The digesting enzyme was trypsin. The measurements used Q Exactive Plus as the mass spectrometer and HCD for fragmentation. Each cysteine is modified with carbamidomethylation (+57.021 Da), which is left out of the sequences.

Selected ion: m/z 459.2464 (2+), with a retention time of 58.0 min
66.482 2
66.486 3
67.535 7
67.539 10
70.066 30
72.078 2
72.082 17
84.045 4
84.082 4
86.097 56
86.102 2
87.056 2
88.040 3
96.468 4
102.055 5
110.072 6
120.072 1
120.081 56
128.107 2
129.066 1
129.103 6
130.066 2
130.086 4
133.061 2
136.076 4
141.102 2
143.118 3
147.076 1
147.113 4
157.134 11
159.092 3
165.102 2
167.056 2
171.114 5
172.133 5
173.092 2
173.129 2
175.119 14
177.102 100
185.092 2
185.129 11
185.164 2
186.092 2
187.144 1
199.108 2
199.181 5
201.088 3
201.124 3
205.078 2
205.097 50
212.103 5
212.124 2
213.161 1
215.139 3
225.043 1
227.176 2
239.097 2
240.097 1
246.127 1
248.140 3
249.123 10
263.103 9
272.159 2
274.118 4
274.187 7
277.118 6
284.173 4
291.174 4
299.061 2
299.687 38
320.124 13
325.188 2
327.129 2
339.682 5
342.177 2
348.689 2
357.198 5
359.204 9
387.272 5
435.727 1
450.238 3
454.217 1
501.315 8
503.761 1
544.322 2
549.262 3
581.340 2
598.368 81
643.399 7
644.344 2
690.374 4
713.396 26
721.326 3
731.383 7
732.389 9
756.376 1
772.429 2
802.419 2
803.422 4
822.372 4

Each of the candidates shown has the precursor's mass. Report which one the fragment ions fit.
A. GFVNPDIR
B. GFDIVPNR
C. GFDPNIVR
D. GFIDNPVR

Choice C (GFDPNIVR). b and y ion matches: 4 for A, 7 for B, 10 for C and 5 for D.

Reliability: 99%
Explained peaks: 70.066 immonium P, 72.082 immonium V, 86.097 immonium L/I, 87.056 immonium N, 88.040 immonium D, 120.081 immonium F, 175.119 y1, 177.102 a2, 185.164 internal-IV-28, 205.097 b2, 212.103 internal-PN, 213.161 internal-IV, 263.103 internal-FD, 274.187 y2, 291.174 y5-17(2+), 299.687 y5(2+), 320.124 b3, 325.188 internal-PNI, 327.129 internal-DPN, 348.689 y6-17(2+), 357.198 y6(2+), 387.272 y3, 450.238 parent-18(2+), 501.315 y4, 581.340 y5-17, 598.368 y5, 713.396 y6